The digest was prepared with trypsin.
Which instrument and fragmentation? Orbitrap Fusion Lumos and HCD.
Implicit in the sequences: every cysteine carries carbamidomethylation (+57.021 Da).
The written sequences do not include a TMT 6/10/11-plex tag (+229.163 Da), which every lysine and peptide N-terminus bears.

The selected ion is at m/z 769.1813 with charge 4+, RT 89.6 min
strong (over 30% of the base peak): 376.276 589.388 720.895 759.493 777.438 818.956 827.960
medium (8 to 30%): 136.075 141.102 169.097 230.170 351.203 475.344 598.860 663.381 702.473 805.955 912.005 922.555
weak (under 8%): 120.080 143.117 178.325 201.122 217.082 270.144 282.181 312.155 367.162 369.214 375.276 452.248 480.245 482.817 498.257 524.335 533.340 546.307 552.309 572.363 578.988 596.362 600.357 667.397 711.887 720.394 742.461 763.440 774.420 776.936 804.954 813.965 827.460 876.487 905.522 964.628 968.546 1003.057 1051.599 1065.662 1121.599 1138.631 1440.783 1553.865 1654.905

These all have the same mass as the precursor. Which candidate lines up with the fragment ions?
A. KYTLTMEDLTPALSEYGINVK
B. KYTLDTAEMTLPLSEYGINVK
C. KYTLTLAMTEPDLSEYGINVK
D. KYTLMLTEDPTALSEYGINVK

Answer A: KYTLTMEDLTPALSEYGINVK.

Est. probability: 99%
Annotation: immonium Y (136.08), PA-CO internal (141.10), PA internal (169.10), LS internal (201.12), SE internal (217.08), tag ion (230.17), TPA internal (270.14), PAL internal (282.18), PALS internal (369.21), y1 (376.28), y2 (475.34), b4²⁺ (482.82), PALSE internal (498.26), b5-H2O²⁺ (524.34), b5²⁺ (533.34), y3-NH3 (572.36), y3 (589.39), b6²⁺ (598.86), b7²⁺ (663.38), y4 (702.47), b8-H2O²⁺ (711.89), b8²⁺ (720.90), y5-NH3 (742.46), y5 (759.49), b9²⁺ (777.44), b10-H2O²⁺ (818.96), b10²⁺ (827.96), b11²⁺ (876.49), y6-NH3 (905.52), b12²⁺ (912.01), y6 (922.56), b4 (964.63), b13²⁺ (968.55), b14-H2O²⁺ (1003.06), y7 (1051.60), b5 (1065.66), y8-NH3 (1121.60), y8 (1138.63), b8 (1440.78), b9 (1553.87), b10 (1654.91)